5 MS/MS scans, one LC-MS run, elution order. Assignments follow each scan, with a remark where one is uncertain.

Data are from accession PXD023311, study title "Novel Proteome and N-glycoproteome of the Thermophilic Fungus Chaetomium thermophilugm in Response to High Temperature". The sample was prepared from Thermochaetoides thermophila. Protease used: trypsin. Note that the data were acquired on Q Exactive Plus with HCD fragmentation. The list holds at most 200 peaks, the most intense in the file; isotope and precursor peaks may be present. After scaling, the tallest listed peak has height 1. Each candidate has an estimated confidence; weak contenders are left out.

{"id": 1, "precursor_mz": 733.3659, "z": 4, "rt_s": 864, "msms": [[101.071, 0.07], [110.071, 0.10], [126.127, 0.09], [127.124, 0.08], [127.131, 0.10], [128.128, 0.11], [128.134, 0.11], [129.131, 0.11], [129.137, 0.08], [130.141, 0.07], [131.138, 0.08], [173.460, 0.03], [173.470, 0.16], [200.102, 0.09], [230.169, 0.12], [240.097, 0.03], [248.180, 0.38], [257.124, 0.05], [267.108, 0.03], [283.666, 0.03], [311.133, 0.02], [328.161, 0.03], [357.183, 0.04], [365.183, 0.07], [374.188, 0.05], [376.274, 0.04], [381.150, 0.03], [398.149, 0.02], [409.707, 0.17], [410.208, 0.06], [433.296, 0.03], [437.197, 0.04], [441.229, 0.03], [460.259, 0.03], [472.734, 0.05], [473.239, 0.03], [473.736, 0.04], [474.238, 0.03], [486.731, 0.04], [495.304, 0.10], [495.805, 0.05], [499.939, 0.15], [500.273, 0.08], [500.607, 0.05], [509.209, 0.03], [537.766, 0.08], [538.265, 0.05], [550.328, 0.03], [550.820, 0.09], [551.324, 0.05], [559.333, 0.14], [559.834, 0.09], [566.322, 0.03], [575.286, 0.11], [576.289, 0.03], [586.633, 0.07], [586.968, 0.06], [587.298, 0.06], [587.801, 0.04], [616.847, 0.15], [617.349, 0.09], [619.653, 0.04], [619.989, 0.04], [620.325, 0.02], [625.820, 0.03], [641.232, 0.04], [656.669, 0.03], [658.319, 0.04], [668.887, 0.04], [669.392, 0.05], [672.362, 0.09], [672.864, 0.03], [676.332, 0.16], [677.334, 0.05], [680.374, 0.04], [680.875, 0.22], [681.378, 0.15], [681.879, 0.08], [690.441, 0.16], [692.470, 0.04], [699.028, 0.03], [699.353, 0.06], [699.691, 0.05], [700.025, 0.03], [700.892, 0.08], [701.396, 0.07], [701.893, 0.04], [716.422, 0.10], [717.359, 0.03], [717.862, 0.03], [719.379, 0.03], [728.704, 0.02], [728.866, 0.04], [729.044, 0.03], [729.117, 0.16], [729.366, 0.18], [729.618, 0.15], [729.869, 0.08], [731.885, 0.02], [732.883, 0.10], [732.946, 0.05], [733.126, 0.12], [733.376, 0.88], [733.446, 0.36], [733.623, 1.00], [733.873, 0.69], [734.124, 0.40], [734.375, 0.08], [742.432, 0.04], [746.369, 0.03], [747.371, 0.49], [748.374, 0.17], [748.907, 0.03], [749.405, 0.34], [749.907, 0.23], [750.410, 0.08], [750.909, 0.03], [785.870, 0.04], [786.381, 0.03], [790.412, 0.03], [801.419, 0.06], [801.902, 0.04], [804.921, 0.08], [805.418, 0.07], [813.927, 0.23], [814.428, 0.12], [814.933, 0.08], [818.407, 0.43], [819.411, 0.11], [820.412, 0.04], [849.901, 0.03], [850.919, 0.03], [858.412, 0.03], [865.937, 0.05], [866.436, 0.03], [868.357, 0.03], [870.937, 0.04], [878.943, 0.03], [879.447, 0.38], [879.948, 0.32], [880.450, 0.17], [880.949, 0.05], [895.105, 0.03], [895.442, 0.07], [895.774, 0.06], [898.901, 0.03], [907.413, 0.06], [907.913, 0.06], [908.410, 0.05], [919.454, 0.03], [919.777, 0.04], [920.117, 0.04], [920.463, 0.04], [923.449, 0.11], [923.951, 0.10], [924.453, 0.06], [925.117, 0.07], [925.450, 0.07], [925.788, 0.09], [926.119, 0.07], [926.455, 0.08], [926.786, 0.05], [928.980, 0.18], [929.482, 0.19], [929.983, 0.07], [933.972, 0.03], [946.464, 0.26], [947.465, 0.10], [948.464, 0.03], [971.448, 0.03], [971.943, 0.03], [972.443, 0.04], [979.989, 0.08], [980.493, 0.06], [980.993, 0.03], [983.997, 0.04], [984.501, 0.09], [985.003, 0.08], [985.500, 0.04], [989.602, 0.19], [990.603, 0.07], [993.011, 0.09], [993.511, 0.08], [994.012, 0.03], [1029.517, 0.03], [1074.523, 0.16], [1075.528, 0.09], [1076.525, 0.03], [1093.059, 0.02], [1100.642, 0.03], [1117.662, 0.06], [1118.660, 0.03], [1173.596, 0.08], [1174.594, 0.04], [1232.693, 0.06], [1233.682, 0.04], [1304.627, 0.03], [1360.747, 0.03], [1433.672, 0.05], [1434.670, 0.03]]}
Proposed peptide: [TMT6plex]-QAHM[Oxidation]C[Carbamidomethyl]VLN[Deamidated]ESC[Carbamidomethyl]EEEAYK[TMT6plex]K[TMT6plex] (0.30); [TMT6plex]-QAHM[Oxidation]C[Carbamidomethyl]VLNESC[Carbamidomethyl]EEEAYK[TMT6plex]K[TMT6plex] picked at isotope +1 (0.20)
Ions assigned (best match): 230.169 is whole tag, 128.134 is reporter, 128.128 is reporter, 923.449 is y11++, 129.131 is reporter, 110.071 is immonium H, 127.131 is reporter, 923.951 is y11++ isotope, 126.127 is reporter, 979.989 is y12++, 127.124 is reporter, 131.138 is reporter, 129.137 is reporter, 101.071 is immonium Q, 130.141 is reporter, 924.453 is y11++ 2nd isotope, 980.493 is y12++ isotope, 801.419 is y9++, 865.937 is y10++, 376.274 is y1, 357.183 is b4++, 486.731 is b6++, 437.197 is b5++, 728.866 is prec-H2O++++, 866.436 is y10++ isotope, 566.322 is b3, 980.993 is y12++ 2nd isotope, 283.666 is b3++, 717.359 is prec-CH4SO++++, 858.412 is y17+++, 1029.517 is y13++

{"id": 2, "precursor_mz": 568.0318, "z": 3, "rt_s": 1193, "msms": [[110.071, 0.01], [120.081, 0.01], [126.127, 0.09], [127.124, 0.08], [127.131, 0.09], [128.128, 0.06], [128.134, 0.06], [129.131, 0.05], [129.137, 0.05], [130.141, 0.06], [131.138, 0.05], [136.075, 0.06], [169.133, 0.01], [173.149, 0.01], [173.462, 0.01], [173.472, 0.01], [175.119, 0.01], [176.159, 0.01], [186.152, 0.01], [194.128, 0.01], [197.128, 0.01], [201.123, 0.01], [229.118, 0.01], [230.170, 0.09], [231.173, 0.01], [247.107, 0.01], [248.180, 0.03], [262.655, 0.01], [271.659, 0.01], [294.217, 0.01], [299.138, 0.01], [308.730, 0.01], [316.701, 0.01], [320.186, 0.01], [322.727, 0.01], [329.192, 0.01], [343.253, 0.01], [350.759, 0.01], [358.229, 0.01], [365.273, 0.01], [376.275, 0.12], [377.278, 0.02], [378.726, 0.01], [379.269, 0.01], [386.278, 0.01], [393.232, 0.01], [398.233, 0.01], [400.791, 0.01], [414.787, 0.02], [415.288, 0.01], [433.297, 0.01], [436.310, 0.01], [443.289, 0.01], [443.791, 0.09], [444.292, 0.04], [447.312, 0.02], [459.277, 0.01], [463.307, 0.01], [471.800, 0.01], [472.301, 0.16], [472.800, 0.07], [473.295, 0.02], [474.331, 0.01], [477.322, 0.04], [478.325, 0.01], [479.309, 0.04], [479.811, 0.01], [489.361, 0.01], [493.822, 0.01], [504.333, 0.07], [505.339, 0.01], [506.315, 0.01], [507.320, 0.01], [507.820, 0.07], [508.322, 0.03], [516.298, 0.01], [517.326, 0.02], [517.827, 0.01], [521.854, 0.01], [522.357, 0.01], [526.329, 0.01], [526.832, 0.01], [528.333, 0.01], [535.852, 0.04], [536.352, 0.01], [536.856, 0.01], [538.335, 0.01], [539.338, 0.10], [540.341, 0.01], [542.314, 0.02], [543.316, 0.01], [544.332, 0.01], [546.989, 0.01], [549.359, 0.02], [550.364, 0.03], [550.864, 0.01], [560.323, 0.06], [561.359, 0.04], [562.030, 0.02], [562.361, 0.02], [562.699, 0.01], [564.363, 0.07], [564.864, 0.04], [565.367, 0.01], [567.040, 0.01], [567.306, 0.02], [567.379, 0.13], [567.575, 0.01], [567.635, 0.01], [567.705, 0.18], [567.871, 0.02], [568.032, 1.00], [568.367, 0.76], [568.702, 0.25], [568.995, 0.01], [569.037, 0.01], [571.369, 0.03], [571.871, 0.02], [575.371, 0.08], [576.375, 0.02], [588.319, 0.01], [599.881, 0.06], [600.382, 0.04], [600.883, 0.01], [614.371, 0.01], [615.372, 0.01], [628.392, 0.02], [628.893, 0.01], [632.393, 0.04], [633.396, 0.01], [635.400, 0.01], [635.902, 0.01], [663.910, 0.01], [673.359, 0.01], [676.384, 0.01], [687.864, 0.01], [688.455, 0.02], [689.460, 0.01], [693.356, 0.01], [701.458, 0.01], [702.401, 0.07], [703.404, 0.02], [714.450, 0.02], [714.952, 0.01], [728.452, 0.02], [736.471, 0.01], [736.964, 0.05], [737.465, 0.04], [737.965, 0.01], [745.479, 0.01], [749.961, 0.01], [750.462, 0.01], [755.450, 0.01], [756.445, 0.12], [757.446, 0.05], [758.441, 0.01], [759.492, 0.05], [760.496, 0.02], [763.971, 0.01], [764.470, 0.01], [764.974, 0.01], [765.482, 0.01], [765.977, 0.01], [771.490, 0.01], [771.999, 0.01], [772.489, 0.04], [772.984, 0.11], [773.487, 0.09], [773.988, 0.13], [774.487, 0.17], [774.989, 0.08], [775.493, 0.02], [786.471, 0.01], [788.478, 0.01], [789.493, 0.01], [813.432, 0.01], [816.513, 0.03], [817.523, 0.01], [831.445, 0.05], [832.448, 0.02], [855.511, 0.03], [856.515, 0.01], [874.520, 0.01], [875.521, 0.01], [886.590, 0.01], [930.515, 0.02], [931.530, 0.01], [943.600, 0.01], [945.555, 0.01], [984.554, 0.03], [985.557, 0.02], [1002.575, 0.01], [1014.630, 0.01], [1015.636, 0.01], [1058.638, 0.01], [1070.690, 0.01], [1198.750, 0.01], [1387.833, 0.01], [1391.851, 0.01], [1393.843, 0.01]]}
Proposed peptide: unknown

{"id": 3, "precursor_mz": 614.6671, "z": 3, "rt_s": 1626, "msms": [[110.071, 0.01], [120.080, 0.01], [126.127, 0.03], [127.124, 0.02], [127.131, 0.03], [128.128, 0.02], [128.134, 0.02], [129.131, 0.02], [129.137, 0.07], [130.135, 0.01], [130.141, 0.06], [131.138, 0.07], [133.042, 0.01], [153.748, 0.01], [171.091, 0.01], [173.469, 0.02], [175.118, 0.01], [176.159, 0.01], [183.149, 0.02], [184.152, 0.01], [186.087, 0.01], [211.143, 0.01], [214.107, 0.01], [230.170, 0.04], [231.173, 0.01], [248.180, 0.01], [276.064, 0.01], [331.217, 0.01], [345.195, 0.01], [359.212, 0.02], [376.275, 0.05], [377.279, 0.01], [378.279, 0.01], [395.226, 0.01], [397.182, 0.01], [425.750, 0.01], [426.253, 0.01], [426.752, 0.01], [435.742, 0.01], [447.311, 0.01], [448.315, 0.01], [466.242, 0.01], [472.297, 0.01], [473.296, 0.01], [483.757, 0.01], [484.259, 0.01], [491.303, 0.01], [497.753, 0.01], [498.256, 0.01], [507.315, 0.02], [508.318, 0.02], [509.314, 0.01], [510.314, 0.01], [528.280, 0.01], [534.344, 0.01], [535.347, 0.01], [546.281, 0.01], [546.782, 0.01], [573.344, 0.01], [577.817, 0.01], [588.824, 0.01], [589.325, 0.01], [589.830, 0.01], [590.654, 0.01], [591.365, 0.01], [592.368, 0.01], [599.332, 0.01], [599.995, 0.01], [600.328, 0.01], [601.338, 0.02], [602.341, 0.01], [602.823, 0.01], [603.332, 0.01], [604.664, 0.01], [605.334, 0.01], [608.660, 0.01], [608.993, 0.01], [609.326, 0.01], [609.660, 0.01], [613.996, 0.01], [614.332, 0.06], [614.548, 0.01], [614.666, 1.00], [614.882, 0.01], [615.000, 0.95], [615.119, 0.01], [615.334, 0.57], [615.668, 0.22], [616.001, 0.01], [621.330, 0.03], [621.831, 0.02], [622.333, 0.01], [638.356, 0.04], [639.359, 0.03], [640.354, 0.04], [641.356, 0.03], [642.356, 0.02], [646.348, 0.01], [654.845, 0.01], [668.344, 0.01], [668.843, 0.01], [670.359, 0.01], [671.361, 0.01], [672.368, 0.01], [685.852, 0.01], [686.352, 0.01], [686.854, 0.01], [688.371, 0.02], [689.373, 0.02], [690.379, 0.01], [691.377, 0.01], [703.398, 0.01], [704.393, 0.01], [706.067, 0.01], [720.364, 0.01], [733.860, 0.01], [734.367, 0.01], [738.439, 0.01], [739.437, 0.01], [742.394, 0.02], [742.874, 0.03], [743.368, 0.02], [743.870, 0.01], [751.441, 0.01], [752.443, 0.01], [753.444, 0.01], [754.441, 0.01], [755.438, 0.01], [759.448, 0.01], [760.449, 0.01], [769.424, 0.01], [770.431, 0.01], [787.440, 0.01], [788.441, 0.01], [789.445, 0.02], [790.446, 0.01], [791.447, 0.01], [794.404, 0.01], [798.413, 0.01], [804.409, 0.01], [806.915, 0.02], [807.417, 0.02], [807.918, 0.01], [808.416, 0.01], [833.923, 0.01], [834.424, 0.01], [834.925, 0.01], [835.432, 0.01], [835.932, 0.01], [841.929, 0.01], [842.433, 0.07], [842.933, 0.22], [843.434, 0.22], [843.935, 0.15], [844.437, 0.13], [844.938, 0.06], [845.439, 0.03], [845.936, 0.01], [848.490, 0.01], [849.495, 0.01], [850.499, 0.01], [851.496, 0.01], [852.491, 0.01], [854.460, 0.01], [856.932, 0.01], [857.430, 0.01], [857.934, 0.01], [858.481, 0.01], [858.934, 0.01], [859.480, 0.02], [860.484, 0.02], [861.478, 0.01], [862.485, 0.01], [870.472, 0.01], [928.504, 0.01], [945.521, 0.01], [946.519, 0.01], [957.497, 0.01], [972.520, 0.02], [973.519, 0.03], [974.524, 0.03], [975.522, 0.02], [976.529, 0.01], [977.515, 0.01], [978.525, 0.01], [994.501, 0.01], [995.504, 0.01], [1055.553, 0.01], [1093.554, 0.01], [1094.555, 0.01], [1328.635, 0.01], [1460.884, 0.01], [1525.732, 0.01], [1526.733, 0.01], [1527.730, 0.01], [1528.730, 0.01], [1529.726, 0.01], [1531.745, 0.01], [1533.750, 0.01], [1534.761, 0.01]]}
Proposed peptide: none found

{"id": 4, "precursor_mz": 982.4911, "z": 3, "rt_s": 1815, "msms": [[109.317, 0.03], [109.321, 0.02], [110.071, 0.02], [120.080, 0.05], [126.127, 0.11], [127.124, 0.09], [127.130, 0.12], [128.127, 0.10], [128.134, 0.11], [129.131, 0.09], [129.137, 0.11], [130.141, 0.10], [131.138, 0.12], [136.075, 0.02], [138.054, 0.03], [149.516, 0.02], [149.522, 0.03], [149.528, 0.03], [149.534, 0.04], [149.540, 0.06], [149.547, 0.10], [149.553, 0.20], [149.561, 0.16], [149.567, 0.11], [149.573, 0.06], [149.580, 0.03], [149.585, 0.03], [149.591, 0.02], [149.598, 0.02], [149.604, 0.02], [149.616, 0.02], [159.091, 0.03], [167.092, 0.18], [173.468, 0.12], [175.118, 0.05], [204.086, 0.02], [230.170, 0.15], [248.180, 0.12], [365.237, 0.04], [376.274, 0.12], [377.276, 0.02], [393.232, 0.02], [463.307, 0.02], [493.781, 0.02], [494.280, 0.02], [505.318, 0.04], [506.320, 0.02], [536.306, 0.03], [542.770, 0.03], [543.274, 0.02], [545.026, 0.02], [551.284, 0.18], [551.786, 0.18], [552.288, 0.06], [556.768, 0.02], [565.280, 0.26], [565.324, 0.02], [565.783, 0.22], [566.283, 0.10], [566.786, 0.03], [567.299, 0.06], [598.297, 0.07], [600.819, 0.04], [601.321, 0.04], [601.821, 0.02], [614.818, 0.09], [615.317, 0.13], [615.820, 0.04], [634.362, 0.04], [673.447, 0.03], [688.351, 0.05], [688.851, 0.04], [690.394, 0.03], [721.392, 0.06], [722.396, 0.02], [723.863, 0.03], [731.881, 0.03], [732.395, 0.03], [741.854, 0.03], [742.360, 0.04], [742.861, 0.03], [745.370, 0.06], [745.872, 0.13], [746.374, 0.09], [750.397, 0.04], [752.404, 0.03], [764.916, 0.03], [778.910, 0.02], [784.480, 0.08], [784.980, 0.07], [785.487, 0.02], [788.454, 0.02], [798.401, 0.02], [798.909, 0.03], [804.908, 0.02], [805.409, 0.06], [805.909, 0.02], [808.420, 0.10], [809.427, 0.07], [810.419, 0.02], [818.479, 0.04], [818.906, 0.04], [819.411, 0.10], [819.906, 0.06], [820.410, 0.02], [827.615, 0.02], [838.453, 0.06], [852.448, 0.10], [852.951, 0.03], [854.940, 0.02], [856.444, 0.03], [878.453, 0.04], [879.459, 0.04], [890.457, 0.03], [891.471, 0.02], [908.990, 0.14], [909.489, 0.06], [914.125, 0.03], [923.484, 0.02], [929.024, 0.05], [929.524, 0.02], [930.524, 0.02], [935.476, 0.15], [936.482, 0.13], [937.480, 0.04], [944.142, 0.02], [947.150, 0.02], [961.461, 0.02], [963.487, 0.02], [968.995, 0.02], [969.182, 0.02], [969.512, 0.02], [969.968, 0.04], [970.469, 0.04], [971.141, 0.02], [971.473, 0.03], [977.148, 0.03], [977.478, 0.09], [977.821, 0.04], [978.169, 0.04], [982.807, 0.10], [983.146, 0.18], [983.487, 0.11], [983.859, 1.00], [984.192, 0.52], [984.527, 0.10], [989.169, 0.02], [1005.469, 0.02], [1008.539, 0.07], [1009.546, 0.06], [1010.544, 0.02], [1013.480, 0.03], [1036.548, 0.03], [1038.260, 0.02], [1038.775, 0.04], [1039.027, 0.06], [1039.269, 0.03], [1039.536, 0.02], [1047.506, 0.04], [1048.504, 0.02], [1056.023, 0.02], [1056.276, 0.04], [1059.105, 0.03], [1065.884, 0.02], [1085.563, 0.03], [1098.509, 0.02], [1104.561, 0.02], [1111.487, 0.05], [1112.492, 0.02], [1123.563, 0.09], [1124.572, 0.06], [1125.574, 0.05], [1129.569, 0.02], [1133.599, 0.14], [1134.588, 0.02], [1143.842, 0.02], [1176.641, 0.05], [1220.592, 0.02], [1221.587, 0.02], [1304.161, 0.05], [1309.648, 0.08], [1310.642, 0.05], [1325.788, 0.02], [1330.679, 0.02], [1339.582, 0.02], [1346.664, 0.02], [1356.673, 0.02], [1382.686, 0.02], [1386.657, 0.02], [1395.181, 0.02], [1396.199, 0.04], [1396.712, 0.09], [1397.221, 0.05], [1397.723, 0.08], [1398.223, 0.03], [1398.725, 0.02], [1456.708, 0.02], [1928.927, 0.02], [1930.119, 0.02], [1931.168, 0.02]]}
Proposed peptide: [TMT6plex]-YTAANQGH[Carbamidomethyl]VFNFWDSLSSEEK[TMT6plex] (0.40)
Ions assigned: 565.280 is b8++, 565.783 is b8++ isotope, 230.170 is whole tag, 935.476 is b7, 936.482 is b7 isotope, 127.130 is reporter, 131.138 is reporter, 376.274 is y1, 128.134 is reporter, 129.137 is reporter, 126.127 is reporter, 130.141 is reporter, 808.420 is y5, 566.283 is b8++ 2nd isotope, 128.127 is reporter, 129.131 is reporter, 1123.563 is y8, 614.818 is b9++, 127.124 is reporter, 1309.648 is y9, 1008.539 is y7, 809.427 is y5 isotope, 721.392 is y4, 1009.546 is y7 isotope, 745.370 is b11++, 1124.572 is y8 isotope, 688.351 is b10++, 1310.642 is y9 isotope, 120.080 is immonium F, 1125.574 is y8 2nd isotope, 878.453 is b6, 937.480 is b7 2nd isotope, 750.397 is b5, 818.906 is b12++, 505.318 is y2, 688.851 is b10++ isotope, 365.237 is a1, 634.362 is y3, 879.459 is b6 isotope, 159.091 is immonium W, 566.786 is b8++ 3rd isotope, 732.395 is b5-H2O, 506.320 is y2 isotope, 722.396 is y4 isotope, 1010.544 is y7 2nd isotope, 393.232 is b1, 1129.569 is b8, 556.768 is b8-NH3++, 377.276 is y1 isotope, 110.071 is immonium H, 136.075 is immonium Y, 1456.708 is y10, 565.324 is b3

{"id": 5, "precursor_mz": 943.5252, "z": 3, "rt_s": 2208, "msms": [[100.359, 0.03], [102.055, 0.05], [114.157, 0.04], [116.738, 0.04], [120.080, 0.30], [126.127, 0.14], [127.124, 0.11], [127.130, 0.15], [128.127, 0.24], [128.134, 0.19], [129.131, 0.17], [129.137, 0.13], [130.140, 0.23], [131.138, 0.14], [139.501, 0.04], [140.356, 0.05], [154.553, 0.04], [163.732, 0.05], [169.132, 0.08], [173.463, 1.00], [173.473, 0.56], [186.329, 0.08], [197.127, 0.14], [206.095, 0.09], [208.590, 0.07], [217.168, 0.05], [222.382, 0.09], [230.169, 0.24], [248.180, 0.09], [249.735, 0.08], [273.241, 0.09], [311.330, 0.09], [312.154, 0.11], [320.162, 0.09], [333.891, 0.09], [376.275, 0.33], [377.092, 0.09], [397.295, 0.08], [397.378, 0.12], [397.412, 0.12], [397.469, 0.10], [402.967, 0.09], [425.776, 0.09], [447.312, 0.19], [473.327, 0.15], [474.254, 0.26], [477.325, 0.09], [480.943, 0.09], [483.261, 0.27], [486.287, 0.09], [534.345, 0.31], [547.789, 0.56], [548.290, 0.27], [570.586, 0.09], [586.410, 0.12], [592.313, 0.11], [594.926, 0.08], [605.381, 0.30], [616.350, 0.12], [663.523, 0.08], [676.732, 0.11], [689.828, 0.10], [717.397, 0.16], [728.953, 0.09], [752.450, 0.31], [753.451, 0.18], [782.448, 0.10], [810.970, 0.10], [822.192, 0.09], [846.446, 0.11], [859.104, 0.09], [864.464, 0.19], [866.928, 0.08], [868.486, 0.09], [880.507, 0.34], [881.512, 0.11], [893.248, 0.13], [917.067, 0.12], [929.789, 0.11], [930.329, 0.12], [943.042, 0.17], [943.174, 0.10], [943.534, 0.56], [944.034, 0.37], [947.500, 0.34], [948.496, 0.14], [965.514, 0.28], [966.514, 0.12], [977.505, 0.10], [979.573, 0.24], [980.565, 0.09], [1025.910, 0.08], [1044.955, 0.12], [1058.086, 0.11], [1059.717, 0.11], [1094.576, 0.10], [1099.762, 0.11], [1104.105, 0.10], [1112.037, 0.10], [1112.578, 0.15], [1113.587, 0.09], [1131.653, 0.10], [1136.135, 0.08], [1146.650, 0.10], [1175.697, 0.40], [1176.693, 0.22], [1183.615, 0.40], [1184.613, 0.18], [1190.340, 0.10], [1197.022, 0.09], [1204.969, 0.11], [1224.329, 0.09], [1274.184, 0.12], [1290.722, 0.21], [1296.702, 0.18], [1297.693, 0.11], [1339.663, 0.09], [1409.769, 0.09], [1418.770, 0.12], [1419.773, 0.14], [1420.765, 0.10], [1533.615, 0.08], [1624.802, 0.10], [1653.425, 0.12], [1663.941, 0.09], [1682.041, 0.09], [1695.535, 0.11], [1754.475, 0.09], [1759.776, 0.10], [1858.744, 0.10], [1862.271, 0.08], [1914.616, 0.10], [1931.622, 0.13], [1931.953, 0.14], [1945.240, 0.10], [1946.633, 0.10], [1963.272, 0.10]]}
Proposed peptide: [TMT6plex]-ADSITFTFALIQDPVVQFASAK[TMT6plex] picked at isotope +1 (0.98)
Matched intensity: 41% | Cleavages seen: 17 of 21 | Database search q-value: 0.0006
Ions assigned: 1175.697 is y9, 1183.615 is b9, 947.500 is b7-H2O, 880.507 is y6, 376.275 is y1, 752.450 is y5, 534.345 is y3, 120.080 is immonium F, 605.381 is y4, 965.514 is b7, 230.169 is whole tag, 128.127 is reporter, 979.573 is y7, 130.140 is reporter, 1176.693 is y9 isotope, 1290.722 is y10, 128.134 is reporter, 447.312 is y2, 864.464 is b6, 1184.613 is b9 isotope, 1296.702 is b10, 753.451 is y5 isotope, 129.131 is reporter, 717.397 is b5, 1112.578 is b8, 127.130 is reporter, 131.138 is reporter, 948.496 is b7-H2O isotope, 126.127 is reporter, 1419.773 is y11 isotope, 129.137 is reporter, 1418.770 is y11, 616.350 is b4, 966.514 is b7 isotope, 127.124 is reporter, 312.154 is int DPV, 881.512 is y6 isotope, 846.446 is b6-H2O, 1094.576 is b8-H2O, 1420.765 is y11 2nd isotope, 320.162 is int TFA, 1113.587 is b8 isotope